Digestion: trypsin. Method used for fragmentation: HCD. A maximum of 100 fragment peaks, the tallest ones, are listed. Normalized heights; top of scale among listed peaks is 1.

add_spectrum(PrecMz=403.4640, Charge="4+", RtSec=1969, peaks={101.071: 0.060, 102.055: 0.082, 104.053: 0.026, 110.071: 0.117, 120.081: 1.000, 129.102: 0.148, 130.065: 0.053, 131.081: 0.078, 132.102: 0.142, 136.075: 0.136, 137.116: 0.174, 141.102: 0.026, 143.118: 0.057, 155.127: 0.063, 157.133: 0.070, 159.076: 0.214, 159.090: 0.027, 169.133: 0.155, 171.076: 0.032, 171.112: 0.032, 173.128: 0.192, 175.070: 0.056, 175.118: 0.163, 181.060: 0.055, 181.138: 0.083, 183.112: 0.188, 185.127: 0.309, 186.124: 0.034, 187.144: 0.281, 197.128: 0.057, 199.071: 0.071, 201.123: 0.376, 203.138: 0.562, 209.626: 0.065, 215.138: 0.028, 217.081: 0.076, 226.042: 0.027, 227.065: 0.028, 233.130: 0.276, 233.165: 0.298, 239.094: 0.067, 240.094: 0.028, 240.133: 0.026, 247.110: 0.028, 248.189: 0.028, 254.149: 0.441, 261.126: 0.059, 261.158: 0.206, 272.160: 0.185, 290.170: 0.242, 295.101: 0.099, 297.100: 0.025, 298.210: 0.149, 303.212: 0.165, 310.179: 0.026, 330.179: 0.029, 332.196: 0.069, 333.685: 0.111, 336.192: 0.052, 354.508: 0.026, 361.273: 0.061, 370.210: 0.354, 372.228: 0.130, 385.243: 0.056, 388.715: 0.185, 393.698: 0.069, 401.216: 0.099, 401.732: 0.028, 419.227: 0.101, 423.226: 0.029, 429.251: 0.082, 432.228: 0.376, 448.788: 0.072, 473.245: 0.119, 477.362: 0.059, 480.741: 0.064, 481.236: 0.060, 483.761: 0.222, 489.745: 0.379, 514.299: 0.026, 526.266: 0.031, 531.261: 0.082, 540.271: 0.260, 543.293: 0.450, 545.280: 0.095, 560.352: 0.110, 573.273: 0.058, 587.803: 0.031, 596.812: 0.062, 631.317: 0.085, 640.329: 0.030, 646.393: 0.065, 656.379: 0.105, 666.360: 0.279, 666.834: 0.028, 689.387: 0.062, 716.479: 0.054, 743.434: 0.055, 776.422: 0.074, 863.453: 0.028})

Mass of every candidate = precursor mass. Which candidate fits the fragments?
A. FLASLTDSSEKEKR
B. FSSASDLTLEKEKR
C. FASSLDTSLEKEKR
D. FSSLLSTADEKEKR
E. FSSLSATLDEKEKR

A fits best. Count of matched b and y ions: 15 for A, 4 for B, 4 for C, 4 for D and 4 for E.

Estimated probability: 99%
Peak assignments:
| m/z | ion |
|---|---|
| 102.055 | imm. E |
| 120.081 | imm. F |
| 175.118 | y(1) |
| 233.165 | a(2) |
| 254.149 | int. LAS-18 |
| 261.158 | b(2) |
| 272.160 | int. LAS |
| 303.212 | y(2) |
| 332.196 | b(3) |
| 336.192 | y(5)-18^2+ |
| 385.243 | int. LASL |
| 388.715 | y(6)^2+ |
| 401.216 | b(4)-18 |
| 419.227 | b(4) |
| 423.226 | y(7)-18^2+ |
| 432.228 | y(7)^2+ |
| 480.741 | y(8)-18^2+ |
| 481.236 | y(8)-17^2+ |
| 489.745 | y(8)^2+ |
| 514.299 | b(5)-18 |
| 531.261 | y(9)-18^2+ |
| 540.271 | y(9)^2+ |
| 560.352 | y(4) |
| 587.803 | y(10)-18^2+ |
| 596.812 | y(10)^2+ |
| 631.317 | y(11)-18^2+ |
| 640.329 | y(11)^2+ |
| 666.834 | y(12)-18^2+ |
| 689.387 | y(5) |
| 776.422 | y(6) |
| 863.453 | y(7) |